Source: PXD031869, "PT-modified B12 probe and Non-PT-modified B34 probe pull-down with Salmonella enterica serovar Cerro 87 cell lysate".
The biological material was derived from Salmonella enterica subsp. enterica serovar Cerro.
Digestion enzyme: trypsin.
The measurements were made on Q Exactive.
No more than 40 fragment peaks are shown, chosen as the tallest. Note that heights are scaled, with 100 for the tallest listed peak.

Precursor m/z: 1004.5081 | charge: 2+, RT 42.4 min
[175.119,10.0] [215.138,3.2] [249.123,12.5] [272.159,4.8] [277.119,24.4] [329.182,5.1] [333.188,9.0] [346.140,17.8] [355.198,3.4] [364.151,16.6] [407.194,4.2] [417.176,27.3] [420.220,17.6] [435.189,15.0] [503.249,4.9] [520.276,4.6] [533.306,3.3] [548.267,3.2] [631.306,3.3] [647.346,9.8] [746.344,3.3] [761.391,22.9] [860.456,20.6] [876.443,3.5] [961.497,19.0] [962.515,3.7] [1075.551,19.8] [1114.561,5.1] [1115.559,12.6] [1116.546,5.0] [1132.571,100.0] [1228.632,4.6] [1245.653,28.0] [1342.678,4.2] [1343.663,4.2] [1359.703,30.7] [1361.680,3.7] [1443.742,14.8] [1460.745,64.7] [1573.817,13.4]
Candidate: FESAITNLGNTVNNLSSAR (confident)
Mods: none
Error: -0.2 ppm
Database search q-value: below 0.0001
Measured neutral mass: 2007.002 Da
Fragment annotation:
  175.119 y1+
  333.188 y3+
  420.220 y4+
  533.306 y5+
  647.346 y6+
  761.391 y7+
  860.456 y8+
  961.497 y9+
  1075.551 y10+
  1132.571 y11+
  1245.653 y12+
  1359.703 y13+
  1460.745 y14+
  1573.817 y15+
  277.119 b2+
  364.151 b3+
  435.189 b4+
  548.267 b5+
  876.443 b8+
  1361.680 b13+
  1114.561 y11-H2O+
  1115.559 y11-NH3+
  1228.632 y12-NH3+
  1342.678 y13-NH3+
  1443.742 y14-NH3+
  346.140 b3-H2O+
  417.176 b4-H2O+
  631.306 b6-H2O+
  746.344 b7-NH3+
  1343.663 b13-H2O+
  249.123 a2+
  407.194 a4+
  520.276 a5+
  215.138 int IT
  272.159 int SAI
  329.182 int ITN